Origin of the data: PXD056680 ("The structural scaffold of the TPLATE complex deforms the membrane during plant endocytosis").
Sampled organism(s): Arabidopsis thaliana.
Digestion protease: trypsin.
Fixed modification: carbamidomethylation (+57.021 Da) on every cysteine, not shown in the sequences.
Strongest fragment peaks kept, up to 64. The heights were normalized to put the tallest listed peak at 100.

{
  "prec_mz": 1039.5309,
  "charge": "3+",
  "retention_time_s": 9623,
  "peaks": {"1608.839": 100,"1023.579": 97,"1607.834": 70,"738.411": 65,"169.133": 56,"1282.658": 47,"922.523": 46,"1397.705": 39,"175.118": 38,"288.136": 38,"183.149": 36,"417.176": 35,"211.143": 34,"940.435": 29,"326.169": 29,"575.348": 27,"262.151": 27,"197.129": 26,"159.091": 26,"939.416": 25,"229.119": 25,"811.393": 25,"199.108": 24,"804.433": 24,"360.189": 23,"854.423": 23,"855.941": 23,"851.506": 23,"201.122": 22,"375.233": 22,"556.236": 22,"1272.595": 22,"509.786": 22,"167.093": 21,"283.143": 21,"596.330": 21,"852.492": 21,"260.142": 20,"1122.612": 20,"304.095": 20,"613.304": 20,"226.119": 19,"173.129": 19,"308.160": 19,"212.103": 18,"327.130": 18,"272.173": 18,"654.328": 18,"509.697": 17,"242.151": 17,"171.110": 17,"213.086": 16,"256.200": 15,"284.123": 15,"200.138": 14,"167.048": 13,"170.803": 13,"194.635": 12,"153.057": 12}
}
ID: [+43.0058]-LMEPVYYVEIQTPIDCVTAIYTVLSR (prob. 75%); or another sequence or form (prob. 25%)
Annotation: 175.118 (y1), 262.151 (y2), 375.233 (y3), 575.348 (y5), 738.411 (y6), 851.506 (y7), 922.523 (y8), 1023.579 (y9), 1282.658 (y11), 1397.705 (y12), 1607.834 (y14), 804.433 (y14²⁺), 288.136 (b2), 417.176 (b3), 613.304 (b5), 939.416 (b7), 260.142 (a2), 169.133 (int(PV-CO)), 171.110 (int(TP-CO)), 173.129 (int(VT-CO)), 183.149 (int(PI-CO)), 197.129 (int(PV)), 199.108 (int(TP)), 201.122 (int(VT)), 211.143 (int(PI)), 229.119 (int(VE)), 242.151 (int(IQ)), 308.160 (int(EPV-H2O)), 326.169 (int(EPV)), 327.130 (int(YY)), 360.189 (int(PVY)), 1608.839 (y14+i)